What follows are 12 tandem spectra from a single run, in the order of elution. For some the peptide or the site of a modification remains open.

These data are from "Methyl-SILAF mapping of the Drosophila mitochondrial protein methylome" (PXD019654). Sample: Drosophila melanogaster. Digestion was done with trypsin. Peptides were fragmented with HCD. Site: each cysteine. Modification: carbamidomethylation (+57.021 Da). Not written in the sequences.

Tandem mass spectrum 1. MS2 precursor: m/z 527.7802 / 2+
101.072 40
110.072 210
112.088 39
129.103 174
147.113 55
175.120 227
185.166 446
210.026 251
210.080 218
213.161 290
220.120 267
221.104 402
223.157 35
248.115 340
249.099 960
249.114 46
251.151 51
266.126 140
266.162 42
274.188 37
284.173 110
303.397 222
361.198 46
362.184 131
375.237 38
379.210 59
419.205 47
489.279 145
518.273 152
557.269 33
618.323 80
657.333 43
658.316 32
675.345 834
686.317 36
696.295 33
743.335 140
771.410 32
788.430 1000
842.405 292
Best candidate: VIVGESADHK (very strong)
PTMs: none; Precursor error: +0.4 ppm; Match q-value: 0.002
Peak assignments: 185.166 -> a2+ | 842.405 -> y8+ | 213.161 -> b2+ | 110.072 -> Imm-H | 129.103 -> y1-H2O+ | 743.335 -> y7+ | 284.173 -> y2+ | 147.113 -> y1+ | 266.162 -> y2-H2O+ | 686.317 -> y6+ | 557.269 -> y5+

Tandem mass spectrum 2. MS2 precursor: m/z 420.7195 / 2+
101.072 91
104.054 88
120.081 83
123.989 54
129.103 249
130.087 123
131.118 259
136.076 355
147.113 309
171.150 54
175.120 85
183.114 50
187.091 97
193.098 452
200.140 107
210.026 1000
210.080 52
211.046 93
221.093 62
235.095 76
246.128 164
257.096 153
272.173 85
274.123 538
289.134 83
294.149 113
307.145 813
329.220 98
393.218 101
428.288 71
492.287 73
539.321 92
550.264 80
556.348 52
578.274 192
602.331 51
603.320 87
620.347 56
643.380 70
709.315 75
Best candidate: GYQVVM[Oxidation]K (very strong)
PTMs: oxidation on M6; Precursor error: +3.9 ppm; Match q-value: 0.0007
Peak assignments: 193.098 -> a2+ | 136.076 -> Imm-Y | 147.113 -> y1+ | 129.103 -> y1-H2O+ | 130.087 -> y1-NH3+ | 294.149 -> y2+ | 393.218 -> y3+ | 329.220 -> y3-CH4SO+ | 101.072 -> Imm-Q | 104.054 -> Imm-M | 603.320 -> y5-NH3+ | 492.287 -> y4+ | 428.288 -> y4-CH4SO+ | 221.093 -> b2+ | 620.347 -> y5+ | 556.348 -> y5-CH4SO+

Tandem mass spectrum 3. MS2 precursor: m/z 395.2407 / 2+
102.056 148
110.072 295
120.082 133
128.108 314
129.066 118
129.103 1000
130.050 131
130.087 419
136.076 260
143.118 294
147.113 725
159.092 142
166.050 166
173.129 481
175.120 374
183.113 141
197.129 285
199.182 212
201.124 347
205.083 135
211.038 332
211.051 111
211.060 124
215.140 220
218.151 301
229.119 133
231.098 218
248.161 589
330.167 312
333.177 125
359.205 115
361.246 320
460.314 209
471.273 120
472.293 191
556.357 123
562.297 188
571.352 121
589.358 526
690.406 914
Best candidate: VTEVITK (very strong)
PTMs: none; Precursor error: +3.1 ppm; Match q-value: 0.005
Peak assignments: 129.103 -> y1-H2O+ | 690.406 -> y6+ | 147.113 -> y1+ | 248.161 -> y2+ | 589.358 -> y5+ | 173.129 -> a2+ | 130.087 -> y1-NH3+ | 201.124 -> b2+ | 361.246 -> y3+ | 330.167 -> b3+ | 197.129 -> int(IT-H2O) | 215.140 -> int(IT) | 231.098 -> int(TE) | 460.314 -> y4+ | 102.056 -> Imm-E | 183.113 -> b2-H2O+ | 229.119 -> int(EV) | 571.352 -> y5-H2O+

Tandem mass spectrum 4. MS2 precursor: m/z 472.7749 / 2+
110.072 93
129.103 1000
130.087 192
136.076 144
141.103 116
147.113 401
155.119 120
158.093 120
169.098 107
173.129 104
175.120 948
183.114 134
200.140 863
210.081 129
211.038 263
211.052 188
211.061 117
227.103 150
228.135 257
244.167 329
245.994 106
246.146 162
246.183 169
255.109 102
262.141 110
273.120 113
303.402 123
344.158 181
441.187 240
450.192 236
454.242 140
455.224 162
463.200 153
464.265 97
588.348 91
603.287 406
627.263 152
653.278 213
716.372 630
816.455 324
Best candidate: KGDLGIVDK (strong)
PTMs: none; Precursor error: +1.5 ppm; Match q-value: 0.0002
Peak assignments: 129.103 -> y1-H2O+ | 147.113 -> y1+ | 816.455 -> y8+ | 130.087 -> y1-NH3+ | 262.141 -> y2+ | 169.098 -> b2-NH3+ | 464.265 -> precursor-NH3++

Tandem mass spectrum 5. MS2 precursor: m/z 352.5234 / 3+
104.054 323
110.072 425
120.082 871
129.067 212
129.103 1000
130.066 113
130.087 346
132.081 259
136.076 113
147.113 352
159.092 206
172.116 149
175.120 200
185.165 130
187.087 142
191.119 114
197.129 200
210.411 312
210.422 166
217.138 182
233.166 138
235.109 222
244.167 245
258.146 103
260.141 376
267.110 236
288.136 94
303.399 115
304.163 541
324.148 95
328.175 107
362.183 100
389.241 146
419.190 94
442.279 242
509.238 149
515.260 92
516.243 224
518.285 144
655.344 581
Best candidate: ITWHELEK (very strong)
PTMs: none; Precursor error: +3.4 ppm; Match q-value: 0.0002
Peak assignments: 129.103 -> y1-H2O+ | 655.344 -> y5+ | 110.072 -> Imm-H | 147.113 -> y1+ | 130.087 -> y1-NH3+ | 159.092 -> Imm-W | 197.129 -> b2-H2O+ | 509.238 -> int(HELE) | 389.241 -> y3+ | 518.285 -> y4+ | 328.175 -> y5++ | 258.146 -> y2-H2O+

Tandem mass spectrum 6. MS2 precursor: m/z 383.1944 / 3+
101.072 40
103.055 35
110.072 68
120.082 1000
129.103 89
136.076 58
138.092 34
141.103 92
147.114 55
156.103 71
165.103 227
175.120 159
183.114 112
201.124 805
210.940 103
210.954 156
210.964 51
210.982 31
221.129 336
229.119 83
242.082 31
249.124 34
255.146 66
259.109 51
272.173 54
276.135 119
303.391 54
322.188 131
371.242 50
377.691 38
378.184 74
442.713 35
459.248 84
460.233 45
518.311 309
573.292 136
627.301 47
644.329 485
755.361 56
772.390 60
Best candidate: DLFQANHFR (very strong)
PTMs: none; Precursor error: +3.8 ppm; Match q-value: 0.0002
Peak assignments: 120.082 -> Imm-F | 201.124 -> a2+ | 644.329 -> y5+ | 175.120 -> y1+ | 573.292 -> y4+ | 322.188 -> y2+ | 276.135 -> int(FQ) | 459.248 -> y3+ | 229.119 -> b2+ | 378.184 -> y6-NH3++ | 110.072 -> Imm-H | 772.390 -> y6+ | 755.361 -> y6-NH3+ | 627.301 -> y5-NH3+ | 460.233 -> y7++ | 101.072 -> Imm-Q

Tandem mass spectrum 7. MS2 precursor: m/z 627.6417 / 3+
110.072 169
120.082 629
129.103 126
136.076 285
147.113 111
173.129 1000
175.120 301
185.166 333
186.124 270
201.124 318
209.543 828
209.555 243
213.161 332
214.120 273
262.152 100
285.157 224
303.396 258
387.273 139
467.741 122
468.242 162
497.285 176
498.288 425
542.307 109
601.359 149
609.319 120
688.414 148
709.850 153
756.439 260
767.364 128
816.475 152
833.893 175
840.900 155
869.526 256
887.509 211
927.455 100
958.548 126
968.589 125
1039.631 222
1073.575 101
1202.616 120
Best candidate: SLFDSEEDAAQANKLSR (very strong)
PTMs: none; Precursor error: +6.4 ppm; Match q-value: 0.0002
Peak assignments: 173.129 -> a2+ | 120.082 -> Imm-F | 201.124 -> b2+ | 175.120 -> y1+ | 887.509 -> y8+ | 840.900 -> y15++ | 709.850 -> y13++ | 816.475 -> y7+ | 688.414 -> y6+ | 767.364 -> y14++ | 958.548 -> y9+ | 1202.616 -> y11+ | 1073.575 -> y10+ | 262.152 -> y2+

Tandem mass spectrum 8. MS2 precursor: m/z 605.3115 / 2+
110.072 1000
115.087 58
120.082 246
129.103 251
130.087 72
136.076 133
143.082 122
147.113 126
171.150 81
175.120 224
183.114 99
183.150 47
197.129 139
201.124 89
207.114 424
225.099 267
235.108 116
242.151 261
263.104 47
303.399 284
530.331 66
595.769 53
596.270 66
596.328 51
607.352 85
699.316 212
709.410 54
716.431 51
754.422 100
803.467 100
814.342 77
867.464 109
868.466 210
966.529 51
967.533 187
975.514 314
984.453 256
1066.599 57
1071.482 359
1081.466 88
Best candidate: SFGDSSVLLER (very strong)
PTMs: none; Precursor error: +3.9 ppm; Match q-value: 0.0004
Peak assignments: 207.114 -> a2+ | 975.514 -> y9+ | 120.082 -> Imm-F | 175.120 -> y1+ | 235.108 -> b2+ | 803.467 -> y7+ | 530.331 -> y4+ | 716.431 -> y6+

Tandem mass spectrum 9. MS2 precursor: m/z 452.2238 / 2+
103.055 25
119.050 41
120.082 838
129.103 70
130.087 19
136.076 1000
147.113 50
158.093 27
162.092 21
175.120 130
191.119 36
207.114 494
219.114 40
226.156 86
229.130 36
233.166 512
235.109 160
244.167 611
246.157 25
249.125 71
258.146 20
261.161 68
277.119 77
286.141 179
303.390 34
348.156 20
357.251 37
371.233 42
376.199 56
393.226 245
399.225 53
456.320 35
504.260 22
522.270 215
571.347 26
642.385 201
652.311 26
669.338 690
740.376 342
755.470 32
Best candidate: YAFEFAR (very strong)
PTMs: none; Precursor error: +4.9 ppm; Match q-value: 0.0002
Peak assignments: 136.076 -> Imm-Y | 120.082 -> Imm-F | 669.338 -> y5+ | 207.114 -> a2+ | 740.376 -> y6+ | 393.226 -> y3+ | 522.270 -> y4+ | 235.109 -> b2+ | 175.120 -> y1+ | 277.119 -> int(FE) | 249.125 -> int(FE-CO) | 376.199 -> y3-NH3+ | 219.114 -> int(AF) | 191.119 -> int(AF-CO) | 229.130 -> y2-NH3+ | 158.093 -> y1-NH3+ | 652.311 -> y5-NH3+ | 246.157 -> y2+ | 504.260 -> y4-H2O+ | 348.156 -> int(AFE)
Probably co-isolated: FIADVIPK [z=2] - 147.113 -> y1+ | 244.167 -> y2+ | 261.161 -> b2+ | 357.251 -> y3+ | 456.320 -> y4+ | 571.347 -> y5+ | 642.385 -> y6+ | 755.470 -> y7+

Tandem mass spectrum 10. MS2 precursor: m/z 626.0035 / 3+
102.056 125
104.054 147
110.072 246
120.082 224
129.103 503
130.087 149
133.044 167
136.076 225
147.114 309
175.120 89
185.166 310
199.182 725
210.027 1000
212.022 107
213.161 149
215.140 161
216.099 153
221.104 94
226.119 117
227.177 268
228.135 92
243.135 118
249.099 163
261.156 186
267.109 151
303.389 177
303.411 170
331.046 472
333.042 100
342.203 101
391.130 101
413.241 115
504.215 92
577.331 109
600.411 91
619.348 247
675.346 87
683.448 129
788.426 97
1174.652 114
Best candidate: LLNTMEGEQLKPEFVK (strong)
PTMs: none; Precursor error: +4.0 ppm; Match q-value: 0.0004
Peak assignments: 199.182 -> a2+ | 129.103 -> y1-H2O+ | 147.114 -> y1+ | 227.177 -> b2+ | 619.348 -> y5+ | 120.082 -> Imm-F | 130.087 -> y1-NH3+ | 104.054 -> Imm-M | 102.056 -> Imm-E | 1174.652 -> y10+

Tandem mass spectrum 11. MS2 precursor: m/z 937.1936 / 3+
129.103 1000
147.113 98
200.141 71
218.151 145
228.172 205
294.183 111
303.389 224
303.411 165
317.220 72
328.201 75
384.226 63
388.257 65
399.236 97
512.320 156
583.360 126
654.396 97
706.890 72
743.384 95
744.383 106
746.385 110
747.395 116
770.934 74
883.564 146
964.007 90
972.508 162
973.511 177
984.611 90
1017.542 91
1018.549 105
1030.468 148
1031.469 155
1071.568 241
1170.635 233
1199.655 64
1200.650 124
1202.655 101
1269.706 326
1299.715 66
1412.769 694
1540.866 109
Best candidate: KAGAALAAGCTVVVKPSEDTPLTALAVAK (very strong)
PTMs: only the fixed ones; Precursor error: +6.1 ppm; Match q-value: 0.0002
Peak assignments: 129.103 -> y1-H2O+ | 1412.769 -> y14+ | 1269.706 -> b14+ | 1071.568 -> b12+ | 1170.635 -> b13+ | 228.172 -> int(VK) | 512.320 -> b6+ | 883.564 -> y9+ | 218.151 -> y2+ | 583.360 -> b7+ | 1540.866 -> y15+ | 1202.655 -> b25-H2O++ | 147.113 -> y1+ | 654.396 -> b8+ | 399.236 -> b5+ | 964.007 -> b20++ | 984.611 -> y10+ | 328.201 -> b4+ | 770.934 -> y15++ | 706.890 -> y14++ | 317.220 -> y3+ | 200.141 -> b2+ | 388.257 -> y4+

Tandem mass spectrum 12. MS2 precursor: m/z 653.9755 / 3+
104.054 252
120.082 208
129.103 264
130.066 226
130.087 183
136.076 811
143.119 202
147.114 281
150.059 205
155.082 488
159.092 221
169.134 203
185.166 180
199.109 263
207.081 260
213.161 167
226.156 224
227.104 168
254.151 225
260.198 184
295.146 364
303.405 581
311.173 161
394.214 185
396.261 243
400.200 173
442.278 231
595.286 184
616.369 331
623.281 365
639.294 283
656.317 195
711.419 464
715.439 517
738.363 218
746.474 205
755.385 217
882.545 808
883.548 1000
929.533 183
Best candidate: QNINWVVPEGGGGPAYNGM (weak)
Peak assignments: 136.076 -> Imm-Y | 639.294 -> b5-NH3+ | 207.081 -> y2+ | 104.054 -> Imm-M | 159.092 -> Imm-W | 738.363 -> b6-NH3+ | 755.385 -> b6+ | 150.059 -> y1+ | 656.317 -> b5+ | 400.200 -> int(NWV)